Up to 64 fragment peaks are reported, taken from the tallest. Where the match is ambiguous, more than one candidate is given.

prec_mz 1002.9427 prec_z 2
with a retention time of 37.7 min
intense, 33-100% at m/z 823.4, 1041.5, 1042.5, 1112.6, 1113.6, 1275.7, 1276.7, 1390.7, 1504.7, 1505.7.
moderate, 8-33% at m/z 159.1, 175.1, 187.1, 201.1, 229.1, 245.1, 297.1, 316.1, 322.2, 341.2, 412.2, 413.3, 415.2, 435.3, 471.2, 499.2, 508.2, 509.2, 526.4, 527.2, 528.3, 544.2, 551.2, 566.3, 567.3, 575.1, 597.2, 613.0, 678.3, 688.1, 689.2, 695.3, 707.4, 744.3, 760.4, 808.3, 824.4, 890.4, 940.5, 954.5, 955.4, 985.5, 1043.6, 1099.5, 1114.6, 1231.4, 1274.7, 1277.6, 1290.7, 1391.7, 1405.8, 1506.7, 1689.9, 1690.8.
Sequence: SVEGQNDYASMQEMIFR - confident
Chemical formula: C84H129N23O30S2; Calculated mass: 2003.8717 Da; Precursor error: -0.4 ppm; Backbone bonds with an ion: 14 of 16; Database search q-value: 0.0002; Order not fixed by the main ion series: S1-V2, G4-Q5
Peak annotations: a(2) 159.1, y(1) 175.1, b(2) 187.1, b(3) 316.1, y(2) 322.2, y(3) 435.3, y(4) 566.3, b(6)-H2O 597.2, y(5)-NH3 678.3, y(5) 695.3, y(6) 823.4, y(6) iso1 824.4, y(7) 954.5, y(7) iso1 955.4, y(8) 1041.5, y(8) iso1 1042.5, y(9) 1112.6, y(9) iso1 1113.6, y(10) 1275.7, y(10) iso1 1276.7, y(11) 1390.7, y(11) iso1 1391.7, y(12) 1504.7, y(12) iso1 1505.7, y(14) 1689.9, y(14) iso1 1690.8

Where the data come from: Experimental condition: organism: enrichment culture (Acetobacterium wieringae and Comamonas sp.); material: cells; medium: H2/bicarbonate minimal medium; treatment: no isoprene; time: 10 days. Peptides were generated by digestion with trypsin. Fragmentation was carried out by HCD, with Orbitrap Fusion Lumos as the instrument. The fragment scans are low resolution (about ±0.5 m/z).